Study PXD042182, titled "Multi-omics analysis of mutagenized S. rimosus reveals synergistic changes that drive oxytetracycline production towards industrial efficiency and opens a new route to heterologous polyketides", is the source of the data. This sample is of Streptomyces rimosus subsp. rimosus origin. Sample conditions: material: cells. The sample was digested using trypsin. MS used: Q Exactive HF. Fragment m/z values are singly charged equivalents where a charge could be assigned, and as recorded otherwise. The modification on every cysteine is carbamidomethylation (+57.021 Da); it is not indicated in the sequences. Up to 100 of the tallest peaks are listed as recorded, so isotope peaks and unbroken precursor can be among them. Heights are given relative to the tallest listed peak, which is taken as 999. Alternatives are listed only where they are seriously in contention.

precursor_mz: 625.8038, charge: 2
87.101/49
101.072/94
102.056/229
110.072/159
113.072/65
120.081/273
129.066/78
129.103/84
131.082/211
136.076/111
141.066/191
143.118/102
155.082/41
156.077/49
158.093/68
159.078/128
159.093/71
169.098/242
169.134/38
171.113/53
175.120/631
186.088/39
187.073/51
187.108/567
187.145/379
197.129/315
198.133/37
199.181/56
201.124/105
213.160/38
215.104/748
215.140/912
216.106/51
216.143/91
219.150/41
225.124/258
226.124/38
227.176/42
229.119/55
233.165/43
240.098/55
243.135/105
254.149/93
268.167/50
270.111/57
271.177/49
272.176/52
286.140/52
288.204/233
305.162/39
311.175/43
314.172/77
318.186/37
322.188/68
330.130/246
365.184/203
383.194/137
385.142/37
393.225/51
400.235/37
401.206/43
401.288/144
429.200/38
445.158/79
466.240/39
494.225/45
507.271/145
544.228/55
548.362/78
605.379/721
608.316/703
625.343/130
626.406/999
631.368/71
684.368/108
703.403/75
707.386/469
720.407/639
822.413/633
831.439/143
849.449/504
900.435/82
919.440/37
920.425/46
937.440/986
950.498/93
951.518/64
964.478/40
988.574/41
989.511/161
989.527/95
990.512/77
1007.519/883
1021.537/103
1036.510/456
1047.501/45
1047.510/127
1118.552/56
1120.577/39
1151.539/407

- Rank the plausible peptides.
  VDVDDVTNAFR
Reliability: confident

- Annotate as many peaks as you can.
  y1 (175.120), y2 (322.188), y3 (393.225), y4 (507.271), y5 (608.316), y6 (707.386), y7 (822.413), y8 (937.440), y9 (1036.510), y10 (1151.539), b2 (215.104), b3 (314.172), b4 (429.200), b5 (544.228), y1-NH3 (158.093), y2-NH3 (305.162), a2 (187.108), a4 (401.206), internal DVD (330.130), internal DVDD (445.158), immonium F (120.081), b2 isotope (216.106)

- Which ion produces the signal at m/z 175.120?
  m/z 175.120 is y1: the last residue (R), charge 1+.